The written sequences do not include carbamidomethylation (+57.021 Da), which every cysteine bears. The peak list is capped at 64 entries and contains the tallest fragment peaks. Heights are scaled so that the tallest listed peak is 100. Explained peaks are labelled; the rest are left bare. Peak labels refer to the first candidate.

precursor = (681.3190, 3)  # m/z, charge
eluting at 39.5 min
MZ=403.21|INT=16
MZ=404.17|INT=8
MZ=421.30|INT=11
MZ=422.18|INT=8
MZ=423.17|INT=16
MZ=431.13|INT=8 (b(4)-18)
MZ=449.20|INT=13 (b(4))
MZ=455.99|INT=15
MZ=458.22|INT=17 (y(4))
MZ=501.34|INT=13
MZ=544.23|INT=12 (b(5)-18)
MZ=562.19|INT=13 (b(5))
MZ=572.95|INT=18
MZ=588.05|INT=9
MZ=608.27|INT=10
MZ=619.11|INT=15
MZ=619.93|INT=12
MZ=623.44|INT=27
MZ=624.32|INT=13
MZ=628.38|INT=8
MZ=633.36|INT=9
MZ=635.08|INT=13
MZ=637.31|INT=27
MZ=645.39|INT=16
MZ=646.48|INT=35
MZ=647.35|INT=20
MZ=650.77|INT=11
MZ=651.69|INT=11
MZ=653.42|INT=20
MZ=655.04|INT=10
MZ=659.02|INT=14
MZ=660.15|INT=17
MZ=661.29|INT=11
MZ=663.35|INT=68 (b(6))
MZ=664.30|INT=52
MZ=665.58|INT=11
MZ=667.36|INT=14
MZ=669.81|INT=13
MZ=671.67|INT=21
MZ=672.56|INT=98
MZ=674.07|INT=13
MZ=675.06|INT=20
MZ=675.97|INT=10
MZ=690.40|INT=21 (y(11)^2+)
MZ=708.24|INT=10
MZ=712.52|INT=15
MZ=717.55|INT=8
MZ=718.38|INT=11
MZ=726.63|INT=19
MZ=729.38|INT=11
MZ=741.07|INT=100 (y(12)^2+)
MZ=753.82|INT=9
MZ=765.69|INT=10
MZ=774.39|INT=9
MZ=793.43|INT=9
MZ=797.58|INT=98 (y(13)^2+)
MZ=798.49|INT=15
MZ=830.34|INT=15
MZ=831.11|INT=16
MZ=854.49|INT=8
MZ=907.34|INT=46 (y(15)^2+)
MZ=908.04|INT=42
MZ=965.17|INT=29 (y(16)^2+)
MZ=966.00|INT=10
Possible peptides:
1) IDGYITSYREEEQPADR, probability 0.99
Modifications: none | Molecular formula: C87H132N24O33 | Precursor error: -1.8 ppm | Explained intensity: 32% | Cleavages seen: 6 of 16 | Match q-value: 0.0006 | Source protein: Titin (TTN, Q8WZ42) | Location: 19757-19773

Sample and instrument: The biological source of the sample is Homo sapiens. Decellularized human left ventricular extracellular matrix, used as a scaffold for recellularized engineered heart tissues in cardiotoxicity testing, was profiled by proteomics to characterize its composition. Pooled matrix samples were extracted into guanidine-soluble and guanidine-insoluble fractions and analysed by LC-MS/MS. The sample: material: decellularized left ventricular extracellular matrix (pooled). The digestion used trypsin. How were the spectra acquired? On LTQ Orbitrap, using CID. Low-resolution MS/MS; allow 0.5 m/z on fragment masses.